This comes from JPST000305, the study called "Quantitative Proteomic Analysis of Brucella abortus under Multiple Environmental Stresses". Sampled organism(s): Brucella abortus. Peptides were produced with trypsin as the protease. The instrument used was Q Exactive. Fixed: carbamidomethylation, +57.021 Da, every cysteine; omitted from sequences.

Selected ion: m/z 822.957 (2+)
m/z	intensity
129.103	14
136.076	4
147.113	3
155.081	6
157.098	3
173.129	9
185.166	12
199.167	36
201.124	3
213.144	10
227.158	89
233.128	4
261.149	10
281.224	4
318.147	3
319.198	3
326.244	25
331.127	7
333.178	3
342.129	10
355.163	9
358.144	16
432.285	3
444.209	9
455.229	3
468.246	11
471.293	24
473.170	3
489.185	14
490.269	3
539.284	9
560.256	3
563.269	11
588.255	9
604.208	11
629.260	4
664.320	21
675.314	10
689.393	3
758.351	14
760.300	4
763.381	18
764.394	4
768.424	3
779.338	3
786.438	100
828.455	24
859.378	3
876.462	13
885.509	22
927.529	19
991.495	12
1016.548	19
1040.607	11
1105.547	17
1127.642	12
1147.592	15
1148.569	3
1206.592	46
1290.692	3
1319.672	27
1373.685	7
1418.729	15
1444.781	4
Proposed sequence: ILVITNDIVTTEDAK [99%]
PTMs: none | Intensity explained: 29% | Cleavages seen: 11 of 14 | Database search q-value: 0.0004 | Source protein: Urease accessory protein UreG 2 (ureG2, Q57CE5) | Measured neutral mass: 1643.899 Da | Residues the ladder does not order: T11-E12, D13-A14
Peak annotations: y(1)-H2O (129.103); y(1) (147.113); y(2)-NH3 (201.124); b(3) (326.244); internal-TND (331.127); y(3) (333.178); y(4)-H2O (444.209); y(5) (563.269); y(6) (664.320); y(7) (763.381); y(8) (876.462); y(9) (991.495); y(10) (1105.547); y(11) (1206.592); y(12) (1319.672); y(13) (1418.729)
Apparently also in the isolation window: GVDPEMMVPGAEIATK, charge 2, m/z 822.91; its peaks: b(2) (157.098); y(3) (319.198); y(4) (432.285); b(6) (629.260); b(7) (760.300); y(8) (786.438); y(9) (885.509); y(10) (1016.548); y(11) (1147.592); y(13) (1373.685)